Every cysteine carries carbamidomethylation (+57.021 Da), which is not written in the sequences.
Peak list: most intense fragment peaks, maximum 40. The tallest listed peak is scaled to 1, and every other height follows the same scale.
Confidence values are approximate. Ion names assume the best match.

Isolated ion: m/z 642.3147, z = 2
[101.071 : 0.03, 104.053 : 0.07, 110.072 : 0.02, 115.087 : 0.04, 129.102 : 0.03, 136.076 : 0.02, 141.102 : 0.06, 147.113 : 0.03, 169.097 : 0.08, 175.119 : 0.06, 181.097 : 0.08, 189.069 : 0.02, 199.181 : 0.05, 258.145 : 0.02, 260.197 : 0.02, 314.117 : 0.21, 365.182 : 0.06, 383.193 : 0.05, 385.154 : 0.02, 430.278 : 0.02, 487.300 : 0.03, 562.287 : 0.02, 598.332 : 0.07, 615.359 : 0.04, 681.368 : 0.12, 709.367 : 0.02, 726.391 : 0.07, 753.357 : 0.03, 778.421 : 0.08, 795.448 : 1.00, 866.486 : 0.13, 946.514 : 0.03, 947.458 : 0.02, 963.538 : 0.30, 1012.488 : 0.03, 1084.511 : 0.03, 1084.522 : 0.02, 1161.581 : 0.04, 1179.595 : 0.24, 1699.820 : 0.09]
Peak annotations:
  175.12 y1+
  753.36 y6+
  169.10 b2-H2O+
  726.39 b8-H2O+
  136.08 Imm-Y
Top candidate: VSSGTVNVDSYR [uncertain, 60%]; alternatively anything else [uncertain, 40%]
Neutral mass: 1282.615 Da

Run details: The material is from Trypanosoma brucei. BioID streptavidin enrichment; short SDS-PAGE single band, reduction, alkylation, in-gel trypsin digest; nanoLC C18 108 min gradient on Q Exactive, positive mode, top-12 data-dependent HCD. Experimental condition: material: cells; time: bloodstream form. The protease here was trypsin. Instrument | Q Exactive. Where isotope peaks gave a fragment's charge, it was converted to its singly charged m/z.